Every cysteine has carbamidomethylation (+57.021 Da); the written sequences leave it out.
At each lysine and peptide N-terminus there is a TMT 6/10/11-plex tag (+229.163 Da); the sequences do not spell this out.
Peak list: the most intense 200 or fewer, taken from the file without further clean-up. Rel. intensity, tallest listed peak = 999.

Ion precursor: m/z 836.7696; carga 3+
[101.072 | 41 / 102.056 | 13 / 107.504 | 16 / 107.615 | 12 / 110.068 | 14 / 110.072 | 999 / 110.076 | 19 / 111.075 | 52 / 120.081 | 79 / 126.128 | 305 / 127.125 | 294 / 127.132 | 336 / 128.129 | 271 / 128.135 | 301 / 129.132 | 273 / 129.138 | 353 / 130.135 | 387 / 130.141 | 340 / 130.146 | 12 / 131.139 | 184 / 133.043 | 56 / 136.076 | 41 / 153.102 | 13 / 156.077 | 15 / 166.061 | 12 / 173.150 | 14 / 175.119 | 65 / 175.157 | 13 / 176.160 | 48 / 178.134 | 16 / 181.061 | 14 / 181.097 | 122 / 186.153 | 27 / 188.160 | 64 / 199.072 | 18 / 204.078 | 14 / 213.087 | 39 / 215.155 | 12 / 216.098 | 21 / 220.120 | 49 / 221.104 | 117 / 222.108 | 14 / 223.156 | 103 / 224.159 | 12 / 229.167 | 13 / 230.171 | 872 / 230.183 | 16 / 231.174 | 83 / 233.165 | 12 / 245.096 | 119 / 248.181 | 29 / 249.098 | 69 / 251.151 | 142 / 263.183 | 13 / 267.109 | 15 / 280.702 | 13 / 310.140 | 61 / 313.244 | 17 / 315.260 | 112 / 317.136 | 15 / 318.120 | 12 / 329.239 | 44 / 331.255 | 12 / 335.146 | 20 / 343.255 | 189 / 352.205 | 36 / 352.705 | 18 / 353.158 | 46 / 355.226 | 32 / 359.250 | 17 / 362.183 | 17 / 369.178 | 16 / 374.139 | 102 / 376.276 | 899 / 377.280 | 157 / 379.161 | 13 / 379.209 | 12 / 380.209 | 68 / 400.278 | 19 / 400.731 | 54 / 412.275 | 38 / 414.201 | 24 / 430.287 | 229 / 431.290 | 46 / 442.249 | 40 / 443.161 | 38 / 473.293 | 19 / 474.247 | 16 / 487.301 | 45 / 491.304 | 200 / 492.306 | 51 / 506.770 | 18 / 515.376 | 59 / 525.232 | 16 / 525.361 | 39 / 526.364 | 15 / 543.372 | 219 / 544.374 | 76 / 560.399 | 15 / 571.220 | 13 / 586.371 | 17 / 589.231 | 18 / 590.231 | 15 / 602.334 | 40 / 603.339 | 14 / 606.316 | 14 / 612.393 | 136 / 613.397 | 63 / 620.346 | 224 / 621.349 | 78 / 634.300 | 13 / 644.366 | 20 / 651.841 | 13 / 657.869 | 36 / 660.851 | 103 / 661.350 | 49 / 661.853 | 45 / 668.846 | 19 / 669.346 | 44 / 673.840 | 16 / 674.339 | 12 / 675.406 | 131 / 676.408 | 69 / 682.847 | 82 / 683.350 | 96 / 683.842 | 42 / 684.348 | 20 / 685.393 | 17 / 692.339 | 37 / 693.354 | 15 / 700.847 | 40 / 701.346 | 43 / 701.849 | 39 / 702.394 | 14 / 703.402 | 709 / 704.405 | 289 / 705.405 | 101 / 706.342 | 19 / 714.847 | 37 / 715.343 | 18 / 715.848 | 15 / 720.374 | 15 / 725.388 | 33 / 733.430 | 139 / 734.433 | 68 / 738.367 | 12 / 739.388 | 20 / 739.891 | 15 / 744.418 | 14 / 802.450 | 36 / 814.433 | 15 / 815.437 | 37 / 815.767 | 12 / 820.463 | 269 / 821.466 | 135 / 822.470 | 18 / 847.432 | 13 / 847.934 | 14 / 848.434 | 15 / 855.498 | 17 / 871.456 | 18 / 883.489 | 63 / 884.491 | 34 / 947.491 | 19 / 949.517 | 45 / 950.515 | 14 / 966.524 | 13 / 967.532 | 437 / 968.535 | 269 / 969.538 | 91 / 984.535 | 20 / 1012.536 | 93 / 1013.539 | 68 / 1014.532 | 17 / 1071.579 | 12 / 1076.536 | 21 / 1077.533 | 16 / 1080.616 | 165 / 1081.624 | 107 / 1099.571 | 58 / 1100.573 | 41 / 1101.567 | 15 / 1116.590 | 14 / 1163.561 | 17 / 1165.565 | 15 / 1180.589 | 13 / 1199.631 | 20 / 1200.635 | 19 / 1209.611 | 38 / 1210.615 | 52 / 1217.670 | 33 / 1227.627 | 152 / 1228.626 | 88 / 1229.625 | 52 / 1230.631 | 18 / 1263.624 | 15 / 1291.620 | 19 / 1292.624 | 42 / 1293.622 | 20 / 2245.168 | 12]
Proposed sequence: LSLCPM(+15.99)ESQHLFSLEDK
Confidence: confident
Not ruled out: none
Molecular formula: C104[13C]8H180N24[15N]2O34S2
Calculated monoisotopic mass: 2507.2806 Da
Share of listed intensity explained: 80%
Organism: Mus musculus
Observed mass: 2507.287 Da
Fragment ions:
- Q immonium, 101.072
- E immonium, 102.056
- H immonium, 110.072
- H immonium isotope, 111.075
- F immonium, 120.081
- tag reporter, 126.128
- tag reporter, 127.125
- tag reporter, 127.132
- tag reporter, 128.129
- tag reporter, 128.135
- tag reporter, 129.132
- tag reporter, 129.138
- tag reporter, 130.135
- tag reporter, 130.141
- tag reporter, 130.146
- tag reporter, 131.139
- C(cam) immonium, 133.043
- int. SQ, 216.098
- int. HL-CO, 223.156
- int. HL-CO isotope, 224.159
- whole tag, 230.171
- whole tag isotope, 231.174
- int. PM(+15.99), 245.096
- int. HL, 251.151
- a1, 315.260
- int. SQH-H2O, 335.146
- b1, 343.255
- int. SQH, 353.158
- y1-NH3, 359.250
- int. PM(+15.99)E, 374.139
- y1, 376.276
- y1 isotope, 377.280
- int. QHL, 379.209
- b2-H2O, 412.275
- b2, 430.287
- b2 isotope, 431.290
- y2-H2O, 473.293
- y2, 491.304
- y2 isotope, 492.306
- a3, 515.376
- b3-H2O, 525.361
- b3-H2O isotope, 526.364
- b3, 543.372
- b3 isotope, 544.374
- int. PM(+15.99)ESQ, 589.231
- y3-H2O, 602.334
- y3-H2O isotope, 603.339
- y3, 620.346
- y3 isotope, 621.349
- a4, 675.406
- a4 isotope, 676.408
- b4-H2O, 685.393
- b4, 703.402
- b4 isotope, 704.405
- b4 2nd isotope, 705.405
- b10++, 714.847
- b10++ isotope, 715.343
- b10++ 2nd isotope, 715.848
- y4, 733.430
- y4 isotope, 734.433
- y5-H2O, 802.450
- precursor-CH4SO+++, 815.437
- precursor-CH4SO+++ isotope, 815.767
- y5, 820.463
- y5 isotope, 821.466
- y5 2nd isotope, 822.470
- b6-CH4SO, 883.489
- b6-CH4SO isotope, 884.491
- b6, 947.491
- y6-H2O, 949.517
- y6-H2O isotope, 950.515
- y6, 967.532
- y6 isotope, 968.535
- y6 2nd isotope, 969.538
- b7-CH4SO, 1012.536
- b7-CH4SO isotope, 1013.539
- b7, 1076.536
- b7 isotope, 1077.533
- y7, 1080.616
- y7 isotope, 1081.624
- b8-CH4SO, 1099.571
- b8-CH4SO isotope, 1100.573
- b8, 1163.561
- y8, 1217.670
- b9-CH4SO, 1227.627
- b9-CH4SO isotope, 1228.626
- b9-CH4SO 2nd isotope, 1229.625
- b9-CH4SO 3rd isotope, 1230.631
- a9, 1263.624
- b9, 1291.620

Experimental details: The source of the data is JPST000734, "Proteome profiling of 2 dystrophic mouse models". The sample was prepared from Mus musculus. Sample details: strain: C57BL/6 background; material: tibialis anterior muscle; health: mixed: healthy and Duchenne muscular dystrophy models; time: 80 weeks of age; multiplexed genotypes: wild type, mdx, mdx52 (3 mice each); fraction: IEF fraction 62. For digestion, trypsin was used. Instrument used: Q Exactive. Fragmentation used: HCD.